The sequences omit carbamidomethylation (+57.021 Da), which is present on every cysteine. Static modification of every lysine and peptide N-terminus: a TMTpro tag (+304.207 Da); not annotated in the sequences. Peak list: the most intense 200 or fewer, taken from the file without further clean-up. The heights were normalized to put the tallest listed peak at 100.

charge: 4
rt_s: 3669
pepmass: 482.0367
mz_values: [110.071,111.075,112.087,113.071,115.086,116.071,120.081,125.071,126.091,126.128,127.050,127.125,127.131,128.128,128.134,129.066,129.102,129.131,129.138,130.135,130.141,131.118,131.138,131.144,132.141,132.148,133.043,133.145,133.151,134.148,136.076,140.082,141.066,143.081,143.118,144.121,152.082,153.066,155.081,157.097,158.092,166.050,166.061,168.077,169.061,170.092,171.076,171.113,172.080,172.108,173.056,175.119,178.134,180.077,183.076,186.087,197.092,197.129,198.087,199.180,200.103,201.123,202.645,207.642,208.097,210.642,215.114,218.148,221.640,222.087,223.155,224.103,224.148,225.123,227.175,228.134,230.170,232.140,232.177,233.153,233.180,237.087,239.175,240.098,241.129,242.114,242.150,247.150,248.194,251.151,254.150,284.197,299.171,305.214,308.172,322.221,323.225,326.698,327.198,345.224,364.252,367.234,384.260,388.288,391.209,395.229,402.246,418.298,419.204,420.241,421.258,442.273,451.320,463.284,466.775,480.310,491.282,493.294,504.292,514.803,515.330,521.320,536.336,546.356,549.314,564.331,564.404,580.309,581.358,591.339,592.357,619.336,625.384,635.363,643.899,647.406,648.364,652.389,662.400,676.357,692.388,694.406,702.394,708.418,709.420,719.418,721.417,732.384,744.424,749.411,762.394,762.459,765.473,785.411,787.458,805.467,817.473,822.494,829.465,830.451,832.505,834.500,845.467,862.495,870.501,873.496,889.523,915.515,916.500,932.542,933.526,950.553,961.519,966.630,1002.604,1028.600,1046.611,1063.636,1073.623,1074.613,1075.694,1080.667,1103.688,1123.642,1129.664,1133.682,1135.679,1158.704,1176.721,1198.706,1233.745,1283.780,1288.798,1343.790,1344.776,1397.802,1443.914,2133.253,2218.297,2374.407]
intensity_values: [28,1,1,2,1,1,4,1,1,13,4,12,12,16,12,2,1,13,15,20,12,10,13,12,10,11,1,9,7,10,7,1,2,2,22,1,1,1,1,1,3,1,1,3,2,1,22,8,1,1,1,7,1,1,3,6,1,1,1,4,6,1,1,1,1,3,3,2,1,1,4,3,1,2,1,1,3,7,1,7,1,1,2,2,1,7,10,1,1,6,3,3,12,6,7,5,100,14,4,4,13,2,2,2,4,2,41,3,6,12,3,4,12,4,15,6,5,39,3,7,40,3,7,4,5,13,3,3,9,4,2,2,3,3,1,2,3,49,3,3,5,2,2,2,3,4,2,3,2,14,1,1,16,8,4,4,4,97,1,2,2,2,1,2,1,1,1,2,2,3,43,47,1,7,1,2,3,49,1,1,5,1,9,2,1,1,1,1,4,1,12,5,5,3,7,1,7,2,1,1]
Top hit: TSAQGILQGLHLGLGR
Confidence: very strong
Modified residues: only the fixed ones
Precursor error: -0.1 ppm
Share of listed intensity explained: 64%
Bond coverage: 14 of 15
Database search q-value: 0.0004
From protein: Major facilitator superfamily domain-containing protein 6 (Mfsd6, A6INV8)
Position in protein: 571-586
Order not shown by the fragments: T1-S2
Assignments: 175.119 (y1) | 232.140 (y2) | 345.224 (y3) | 402.246 (y4) | 515.330 (y5) | 652.389 (y6) | 326.698 (y6^2+) | 765.473 (y7) | 822.494 (y8) | 950.553 (y9) | 1063.636 (y10) | 1176.721 (y11) | 1233.745 (y12) | 493.294 (b2) | 564.331 (b3) | 692.388 (b4) | 749.411 (b5) | 862.495 (b6) | 158.092 (y1-NH3) | 215.114 (y2-NH3) | 635.363 (y6-NH3) | 805.467 (y8-NH3) | 933.526 (y9-NH3) | 1046.611 (y10-NH3) | 1344.776 (y13-NH3) | 732.384 (b5-NH3) | 845.467 (b6-NH3) | 536.336 (a3) | 721.417 (a5) | 834.500 (a6) | 143.118 (GI-CO internal) | 171.113 (GI internal) | 172.108 (AQ-CO internal) | 186.087 (QG internal) | 199.180 (IL-CO internal) | 200.103 (AQ internal) | 223.155 (LH-CO internal) | 227.175 (IL internal) | 228.134 (GLG internal) | 242.150 (LQ internal) | 251.151 (LH internal) | 284.197 (GIL internal) | 299.171 (QGI internal) | 308.172 (GLH internal) | 421.258 (GLHL internal) | 110.071 (H immonium) | 112.087 (R-NH3 immonium) | 305.214 (intact tag) | 126.128 (reporter ion) | 127.125 (reporter ion) | 127.131 (reporter ion) | 128.128 (reporter ion) | 128.134 (reporter ion) | 129.131 (reporter ion) | 129.138 (reporter ion) | 130.135 (reporter ion) | 130.141 (reporter ion) | 131.138 (reporter ion) | 131.144 (reporter ion) | 132.141 (reporter ion) | 132.148 (reporter ion) | 133.145 (reporter ion) | 133.151 (reporter ion) | 134.148 (reporter ion) | 111.075 (H immonium isotope) | 144.121 (GI-CO internal isotope) | 327.198 (y6^2+ isotope)

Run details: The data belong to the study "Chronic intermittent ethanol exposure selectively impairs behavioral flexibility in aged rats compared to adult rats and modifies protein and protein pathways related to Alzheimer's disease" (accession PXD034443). Derived from Rattus norvegicus. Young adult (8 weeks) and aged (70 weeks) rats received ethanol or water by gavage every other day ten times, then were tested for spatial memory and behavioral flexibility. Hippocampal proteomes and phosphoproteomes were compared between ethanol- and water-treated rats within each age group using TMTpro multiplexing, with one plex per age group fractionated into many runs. Digestion of the proteins employed trypsin. The mass spectrometer was Q Exactive HF.